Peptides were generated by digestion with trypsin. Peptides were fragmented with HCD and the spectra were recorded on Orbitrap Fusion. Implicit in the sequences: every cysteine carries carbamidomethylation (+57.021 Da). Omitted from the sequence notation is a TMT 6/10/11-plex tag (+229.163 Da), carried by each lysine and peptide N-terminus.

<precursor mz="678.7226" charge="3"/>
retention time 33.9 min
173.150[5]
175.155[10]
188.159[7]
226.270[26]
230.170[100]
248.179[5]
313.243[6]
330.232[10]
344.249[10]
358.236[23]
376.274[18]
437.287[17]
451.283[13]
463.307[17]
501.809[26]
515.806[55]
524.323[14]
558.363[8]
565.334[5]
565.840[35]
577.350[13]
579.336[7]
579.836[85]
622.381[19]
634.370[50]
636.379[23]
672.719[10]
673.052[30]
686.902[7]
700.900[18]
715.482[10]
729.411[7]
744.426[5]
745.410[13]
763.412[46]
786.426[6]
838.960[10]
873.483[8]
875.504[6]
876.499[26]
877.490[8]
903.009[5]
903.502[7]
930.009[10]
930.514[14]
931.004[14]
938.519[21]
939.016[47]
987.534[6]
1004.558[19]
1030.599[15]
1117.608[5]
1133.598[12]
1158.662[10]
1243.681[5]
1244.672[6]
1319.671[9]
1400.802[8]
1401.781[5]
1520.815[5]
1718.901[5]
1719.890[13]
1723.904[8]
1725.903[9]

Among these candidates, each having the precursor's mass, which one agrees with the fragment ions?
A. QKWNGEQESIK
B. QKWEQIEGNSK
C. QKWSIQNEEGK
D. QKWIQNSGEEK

Chosen: B (QKWEQIEGNSK). Matched ions (b and y): 7 for A, 21 for B, 7 for C and 10 for D.

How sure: very high
Fragment annotation:
whole tag 230.170
a1 330.232
y1 376.274
b3++ 451.283
y2 463.307
b4++ 515.806
y3 577.350
b5++ 579.836
y4 634.370
b6++ 636.379
precursor-H2O+++ 672.719
precursor-NH3+++ 673.052
b7++ 700.900
b2 715.482
b8++ 729.411
y5-H2O 745.410
y5 763.412
b9++ 786.426
y10++ 838.960
y6 876.499
y7-NH3 987.534
y7 1004.558
b4 1030.599
y8 1133.598
b5 1158.662
y9 1319.671
b7 1400.802